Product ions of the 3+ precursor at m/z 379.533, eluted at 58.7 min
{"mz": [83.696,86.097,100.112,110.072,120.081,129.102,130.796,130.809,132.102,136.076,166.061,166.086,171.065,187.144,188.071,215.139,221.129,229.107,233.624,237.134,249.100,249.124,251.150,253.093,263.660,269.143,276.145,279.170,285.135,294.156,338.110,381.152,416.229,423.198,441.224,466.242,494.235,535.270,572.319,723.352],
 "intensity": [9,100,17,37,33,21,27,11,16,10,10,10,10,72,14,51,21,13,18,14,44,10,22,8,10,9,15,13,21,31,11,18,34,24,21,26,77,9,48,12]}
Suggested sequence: IHDGAAGVHFI [confident, 99%]
Mods: none
Formula: C52H77N15O14
Calculated mass: 1135.5774 Da
Bonds covered: 7 of 10
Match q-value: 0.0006
Residues the ladder does not order: I1-H2, D3-G4, G7-V8
What each peak is: 86.097: imm(L/I) | 494.235: b(5) | 572.319: y(5) | 110.072: imm(H) | 416.229: y(3) | 120.081: imm(F) | 294.156: int. GVH | 466.242: a(5) | 423.198: b(4) | 251.150: b(2) | 441.224: int. GVHF | 285.135: int. HF | 381.152: int. HDGA | 132.102: y(1) | 237.134: int. VH | 279.170: y(2) | 253.093: int. HD

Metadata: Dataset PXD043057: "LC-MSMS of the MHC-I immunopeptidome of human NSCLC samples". The sample derives from Homo sapiens. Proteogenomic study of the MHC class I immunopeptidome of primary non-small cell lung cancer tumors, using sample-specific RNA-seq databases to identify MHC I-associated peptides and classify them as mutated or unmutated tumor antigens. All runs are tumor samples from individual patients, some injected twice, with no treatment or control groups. Sample conditions: material: lung tumor tissue; clinical group: non-small cell lung carcinoma; extract: MHC class I immunoprecipitation (W6/32), eluted peptides. Which protease was used? None; the peptides were measured undigested. Instrument of acquisition: orbitrap.